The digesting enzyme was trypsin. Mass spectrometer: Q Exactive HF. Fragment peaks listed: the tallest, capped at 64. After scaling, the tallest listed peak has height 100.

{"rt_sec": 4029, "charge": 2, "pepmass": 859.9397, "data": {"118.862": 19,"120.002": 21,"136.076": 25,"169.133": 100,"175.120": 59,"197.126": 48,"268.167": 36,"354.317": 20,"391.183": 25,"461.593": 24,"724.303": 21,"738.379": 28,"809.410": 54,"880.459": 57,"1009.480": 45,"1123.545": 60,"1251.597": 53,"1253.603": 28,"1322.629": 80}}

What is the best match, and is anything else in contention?
ISPVAQNEAASFITDR [firm, 99%]

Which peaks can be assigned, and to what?
175.120 = y1 | 268.167 = int(PVA) | 738.379 = y6 | 809.410 = y7 | 880.459 = y8 | 1009.480 = y9 | 1123.545 = y10 | 1251.597 = y11 | 1322.629 = y12

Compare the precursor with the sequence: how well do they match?
The error is +0.8 ppm relative to the theoretical m/z of 859.9390.

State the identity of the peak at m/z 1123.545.
mz=1123.545; ion=y10; description=the last 10 residues (NEAASFITDR), charge 1+

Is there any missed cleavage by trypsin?
None were missed.